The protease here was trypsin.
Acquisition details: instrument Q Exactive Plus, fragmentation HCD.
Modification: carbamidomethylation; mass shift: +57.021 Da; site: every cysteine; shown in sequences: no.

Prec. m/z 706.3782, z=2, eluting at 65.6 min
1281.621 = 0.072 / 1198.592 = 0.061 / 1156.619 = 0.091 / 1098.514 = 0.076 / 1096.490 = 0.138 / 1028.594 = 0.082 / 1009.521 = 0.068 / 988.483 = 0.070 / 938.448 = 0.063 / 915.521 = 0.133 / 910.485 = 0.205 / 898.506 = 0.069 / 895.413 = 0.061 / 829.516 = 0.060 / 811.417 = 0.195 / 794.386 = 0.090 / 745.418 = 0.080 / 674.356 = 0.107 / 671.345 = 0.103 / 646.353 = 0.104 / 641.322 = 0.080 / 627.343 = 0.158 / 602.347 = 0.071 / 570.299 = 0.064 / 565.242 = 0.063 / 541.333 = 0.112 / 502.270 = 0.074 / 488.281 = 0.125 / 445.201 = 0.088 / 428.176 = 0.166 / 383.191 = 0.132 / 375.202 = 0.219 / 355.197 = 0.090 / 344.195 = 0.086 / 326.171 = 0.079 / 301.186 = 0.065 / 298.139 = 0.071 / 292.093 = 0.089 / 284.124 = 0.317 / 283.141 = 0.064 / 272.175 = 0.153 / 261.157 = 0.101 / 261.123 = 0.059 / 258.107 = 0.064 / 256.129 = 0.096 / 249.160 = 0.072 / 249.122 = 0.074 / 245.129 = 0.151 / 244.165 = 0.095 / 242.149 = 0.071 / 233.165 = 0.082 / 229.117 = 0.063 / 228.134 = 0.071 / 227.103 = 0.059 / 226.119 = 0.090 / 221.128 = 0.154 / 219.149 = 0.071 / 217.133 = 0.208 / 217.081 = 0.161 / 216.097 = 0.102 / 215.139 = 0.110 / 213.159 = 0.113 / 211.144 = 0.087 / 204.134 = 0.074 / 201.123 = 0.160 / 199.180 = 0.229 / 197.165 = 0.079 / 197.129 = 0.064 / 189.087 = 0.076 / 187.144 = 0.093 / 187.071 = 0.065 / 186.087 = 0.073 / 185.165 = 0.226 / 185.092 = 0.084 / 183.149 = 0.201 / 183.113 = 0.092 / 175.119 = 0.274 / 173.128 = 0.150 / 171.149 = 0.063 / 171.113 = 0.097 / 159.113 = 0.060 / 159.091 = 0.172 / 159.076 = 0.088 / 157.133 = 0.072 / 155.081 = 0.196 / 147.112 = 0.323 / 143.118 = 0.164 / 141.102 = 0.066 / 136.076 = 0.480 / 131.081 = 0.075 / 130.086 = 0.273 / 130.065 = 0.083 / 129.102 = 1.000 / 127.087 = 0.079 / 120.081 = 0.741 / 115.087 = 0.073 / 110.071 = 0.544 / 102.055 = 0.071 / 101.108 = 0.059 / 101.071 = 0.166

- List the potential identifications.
  TGPFVVHWLNNK
Reliability: 99%

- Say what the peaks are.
  129.102  y1-H2O
120.081  F immonium
110.071  H immonium
147.112  y1
130.086  y1-NH3
375.202  y3
910.485  y7
811.417  y6
159.091  W immonium
627.343  y10(2+)
488.281  y4
674.356  y5
261.157  y2
256.129  b3
1156.619  y9
794.386  y6-NH3
159.076  b2
344.195  PFV internal
131.081  a2
502.270  b5
228.134  a3
570.299  y9-NH3(2+)
101.108  K immonium

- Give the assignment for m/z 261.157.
  At m/z 261.157 the ion is y2, which denotes the last 2 residues (NK), charge 1+.

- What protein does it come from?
  DmX-like protein 1 (DMXL1, Q9Y485), residues 387 to 398.